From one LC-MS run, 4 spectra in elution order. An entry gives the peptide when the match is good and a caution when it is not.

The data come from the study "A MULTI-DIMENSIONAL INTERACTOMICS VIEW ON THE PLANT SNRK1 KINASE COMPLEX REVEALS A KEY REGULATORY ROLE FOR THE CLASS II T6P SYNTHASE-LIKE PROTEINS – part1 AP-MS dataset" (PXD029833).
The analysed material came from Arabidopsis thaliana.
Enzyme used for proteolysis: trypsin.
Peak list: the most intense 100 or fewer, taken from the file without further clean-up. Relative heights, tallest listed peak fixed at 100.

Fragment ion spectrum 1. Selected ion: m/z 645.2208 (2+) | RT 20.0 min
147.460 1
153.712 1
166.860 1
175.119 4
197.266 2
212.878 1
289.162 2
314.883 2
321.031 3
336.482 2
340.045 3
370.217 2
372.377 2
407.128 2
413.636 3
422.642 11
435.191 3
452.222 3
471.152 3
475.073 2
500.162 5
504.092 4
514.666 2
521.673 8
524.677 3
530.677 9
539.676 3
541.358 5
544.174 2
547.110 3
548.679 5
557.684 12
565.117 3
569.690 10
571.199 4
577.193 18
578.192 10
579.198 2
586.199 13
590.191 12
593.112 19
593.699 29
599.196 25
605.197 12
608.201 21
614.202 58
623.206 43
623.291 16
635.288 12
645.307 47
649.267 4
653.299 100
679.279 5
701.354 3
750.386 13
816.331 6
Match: unassigned

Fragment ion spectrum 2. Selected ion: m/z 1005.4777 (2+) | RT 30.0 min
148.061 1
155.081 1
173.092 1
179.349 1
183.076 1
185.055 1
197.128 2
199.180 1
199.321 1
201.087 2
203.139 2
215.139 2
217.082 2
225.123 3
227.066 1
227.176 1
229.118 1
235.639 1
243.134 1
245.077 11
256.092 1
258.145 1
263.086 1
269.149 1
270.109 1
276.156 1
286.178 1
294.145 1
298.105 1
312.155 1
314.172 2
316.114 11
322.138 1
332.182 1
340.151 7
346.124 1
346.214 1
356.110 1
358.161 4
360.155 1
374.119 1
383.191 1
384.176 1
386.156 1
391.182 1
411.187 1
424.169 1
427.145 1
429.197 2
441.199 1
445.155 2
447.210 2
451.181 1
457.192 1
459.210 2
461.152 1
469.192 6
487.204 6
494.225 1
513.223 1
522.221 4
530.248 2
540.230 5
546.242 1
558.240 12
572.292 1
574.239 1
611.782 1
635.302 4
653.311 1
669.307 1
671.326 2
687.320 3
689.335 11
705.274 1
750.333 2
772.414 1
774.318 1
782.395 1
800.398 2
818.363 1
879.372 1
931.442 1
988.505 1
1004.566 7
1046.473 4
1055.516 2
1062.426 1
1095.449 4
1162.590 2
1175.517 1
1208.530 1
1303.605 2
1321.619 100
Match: none found

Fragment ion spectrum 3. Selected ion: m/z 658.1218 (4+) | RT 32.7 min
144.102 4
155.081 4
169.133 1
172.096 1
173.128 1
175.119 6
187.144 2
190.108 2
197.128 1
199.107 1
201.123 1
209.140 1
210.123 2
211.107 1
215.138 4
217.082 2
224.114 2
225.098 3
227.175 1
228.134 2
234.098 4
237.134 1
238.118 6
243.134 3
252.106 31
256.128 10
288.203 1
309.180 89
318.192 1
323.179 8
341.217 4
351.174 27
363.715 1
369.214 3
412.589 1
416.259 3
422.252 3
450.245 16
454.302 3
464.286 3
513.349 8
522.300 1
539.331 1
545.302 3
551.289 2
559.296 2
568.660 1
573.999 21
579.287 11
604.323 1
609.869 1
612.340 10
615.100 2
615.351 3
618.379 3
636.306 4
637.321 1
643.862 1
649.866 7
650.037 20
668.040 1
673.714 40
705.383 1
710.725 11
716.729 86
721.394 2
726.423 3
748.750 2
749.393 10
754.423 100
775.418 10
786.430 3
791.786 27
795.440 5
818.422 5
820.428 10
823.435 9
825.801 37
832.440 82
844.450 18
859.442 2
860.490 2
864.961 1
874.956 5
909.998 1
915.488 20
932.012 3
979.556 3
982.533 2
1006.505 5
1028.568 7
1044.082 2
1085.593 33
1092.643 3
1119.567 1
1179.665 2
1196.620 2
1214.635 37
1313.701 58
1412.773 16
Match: unknown

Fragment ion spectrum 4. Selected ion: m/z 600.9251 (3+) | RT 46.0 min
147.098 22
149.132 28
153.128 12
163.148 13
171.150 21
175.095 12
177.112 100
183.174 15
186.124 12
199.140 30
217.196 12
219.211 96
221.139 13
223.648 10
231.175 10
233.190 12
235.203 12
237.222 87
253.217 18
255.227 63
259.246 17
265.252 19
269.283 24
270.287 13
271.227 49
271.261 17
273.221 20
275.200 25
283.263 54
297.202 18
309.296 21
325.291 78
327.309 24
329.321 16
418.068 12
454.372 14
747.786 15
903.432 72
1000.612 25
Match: no reliable match